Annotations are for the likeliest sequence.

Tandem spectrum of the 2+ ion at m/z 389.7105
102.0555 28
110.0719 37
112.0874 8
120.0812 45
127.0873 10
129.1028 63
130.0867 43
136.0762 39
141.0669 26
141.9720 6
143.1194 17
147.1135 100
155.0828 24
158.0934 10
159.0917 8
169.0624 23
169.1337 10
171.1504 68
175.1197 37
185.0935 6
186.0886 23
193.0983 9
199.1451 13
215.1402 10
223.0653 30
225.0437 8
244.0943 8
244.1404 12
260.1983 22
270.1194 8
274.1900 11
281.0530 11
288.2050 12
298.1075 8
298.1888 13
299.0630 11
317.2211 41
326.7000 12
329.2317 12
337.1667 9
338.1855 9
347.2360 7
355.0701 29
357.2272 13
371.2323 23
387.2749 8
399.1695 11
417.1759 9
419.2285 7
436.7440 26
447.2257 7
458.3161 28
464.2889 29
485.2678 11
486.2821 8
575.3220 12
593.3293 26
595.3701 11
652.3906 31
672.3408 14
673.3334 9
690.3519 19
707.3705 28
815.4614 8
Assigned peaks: y1 (147.1135) | y2 (260.1983) | y3 (317.2211) | y4 (464.2889) | y5 (593.3293) | y6 (707.3705) | b2 (186.0886) | y1-H2O (129.1028) | y1-NH3 (130.0867) | y5-H2O (575.3220) | y6-NH3 (690.3519) | b2-NH3 (169.0624) | b3-NH3 (298.1075) | a2 (158.0934) | int EFGI (447.2257) | imm. E (102.0555) | imm. F (120.0812)
Proposed peptide: ANEFGIK - 99%
Molecular formula: C35H55N9O11
Calculated mass: 777.4021 Da
Precursor mass error: +5.6 ppm
Protein match: Prohibitin-1 (PHB1, P40961)
Residues: 160-166
Protein's organism: Saccharomyces cerevisiae
Precursor neutral mass: 777.406 Da

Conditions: Taxonomy: Saccharomyces cerevisiae. The study screens AMPylated (and phosphorylated) proteins in yeast mitochondria from wild-type cells and cells lacking the SelO-family AMPylase Fmp40. Percoll-purified mitochondria from both strains were analysed label-free, alongside Trx3-myc pull-downs from both backgrounds. A role for Atp16 serine 29 modification in ATP synthase coupling was then tested with point mutants. Sample conditions: material: mitochondria; genotype: fmp40 deletion; method: Orbitrap Exploris 480, DDA positive mode. The digestion used trypsin. The fragmentation method was HCD.